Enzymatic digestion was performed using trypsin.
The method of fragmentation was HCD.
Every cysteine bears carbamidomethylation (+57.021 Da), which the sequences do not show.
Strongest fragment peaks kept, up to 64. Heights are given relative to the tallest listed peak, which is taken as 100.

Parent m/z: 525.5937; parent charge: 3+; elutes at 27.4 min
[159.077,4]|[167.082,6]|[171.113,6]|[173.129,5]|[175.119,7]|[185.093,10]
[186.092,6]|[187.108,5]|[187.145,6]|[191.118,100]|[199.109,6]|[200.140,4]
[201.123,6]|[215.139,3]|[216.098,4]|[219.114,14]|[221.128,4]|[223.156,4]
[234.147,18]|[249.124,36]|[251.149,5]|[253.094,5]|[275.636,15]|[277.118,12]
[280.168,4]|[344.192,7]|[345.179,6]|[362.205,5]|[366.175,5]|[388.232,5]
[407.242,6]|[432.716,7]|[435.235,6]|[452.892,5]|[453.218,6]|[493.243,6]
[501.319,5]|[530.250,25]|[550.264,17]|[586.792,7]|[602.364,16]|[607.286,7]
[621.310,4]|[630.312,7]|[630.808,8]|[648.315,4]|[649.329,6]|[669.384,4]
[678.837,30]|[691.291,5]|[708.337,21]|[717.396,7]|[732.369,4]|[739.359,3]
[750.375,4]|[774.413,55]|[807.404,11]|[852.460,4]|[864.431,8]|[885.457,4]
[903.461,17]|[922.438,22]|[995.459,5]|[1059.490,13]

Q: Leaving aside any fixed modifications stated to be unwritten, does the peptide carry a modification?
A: None.

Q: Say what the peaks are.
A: y2 +SK at 234.147, y3 +Q at 362.205, y4 +M at 493.243, y5 +N at 607.286, y6 +T at 708.337, y7 +V at 807.404, y8 +D at 922.438, y9 +H at 1059.490, y9++ at 530.250, y10++ +L at 586.792, y11++ +S at 630.312, y12++ +P at 678.837, y12+++ at 452.892, b2 +AF at 219.114, y3-H2O at 344.192, y3-NH3 at 345.179, y11-H2O++ at 621.310, a2 at 191.118, int. PS-H2O at 167.082, int. SL-CO at 173.129, int. PS at 185.093, int. SL at 201.123, int. TN at 216.098, int. LH-CO at 223.156, int. LH at 251.149, int. HD at 253.094, int. PSLH at 435.235, int. PSLHD at 550.264, int. PSLHDV at 649.329, y11++ 13C at 630.808

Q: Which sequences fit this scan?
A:
  AFPSLHDVTNMQSK, 99%